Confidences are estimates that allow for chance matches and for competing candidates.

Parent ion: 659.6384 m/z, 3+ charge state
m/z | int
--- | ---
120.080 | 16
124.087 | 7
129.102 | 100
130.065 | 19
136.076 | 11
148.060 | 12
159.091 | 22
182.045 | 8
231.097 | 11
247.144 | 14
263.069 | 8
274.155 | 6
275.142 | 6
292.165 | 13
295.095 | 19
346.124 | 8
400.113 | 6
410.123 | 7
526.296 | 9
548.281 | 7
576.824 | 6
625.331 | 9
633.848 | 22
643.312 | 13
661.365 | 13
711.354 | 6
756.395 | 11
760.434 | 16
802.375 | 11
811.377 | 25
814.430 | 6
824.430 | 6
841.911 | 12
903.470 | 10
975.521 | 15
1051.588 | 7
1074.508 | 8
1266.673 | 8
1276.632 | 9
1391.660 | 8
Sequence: KYPIEHGIITNWDDM(+15.99)E, 90%
Chemical formula: C88H129N21O29S
Calculated monoisotopic mass: 1975.8986 Da
Precursor mass error: -2.6 ppm
Ion assignments:
| m/z | ion |
|---|---|
| 136.076 | imm. Y |
| 148.060 | y1+ |
| 159.091 | imm. W |
| 231.097 | y2-CH4SO+ |
| 274.155 | b2-H2O+ |
| 275.142 | b2-NH3+ |
| 292.165 | b2+ |
| 295.095 | y2+ |
| 346.124 | y3-CH4SO+ |
| 410.123 | y3+ |
| 526.296 | b9++ |
| 576.824 | b10++ |
| 625.331 | b11-NH3++ |
| 633.848 | b11++ |
| 841.911 | b14++ |
| 1051.588 | b9+ |
| 1266.673 | b11+ |

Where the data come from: This one is from Homo sapiens. Sample details: material: frontal cortex; clinical group: Alzheimer's disease. The proteins had been digested by Lys-N. Spectra were recorded on Orbitrap Eclipse using HCD fragmentation.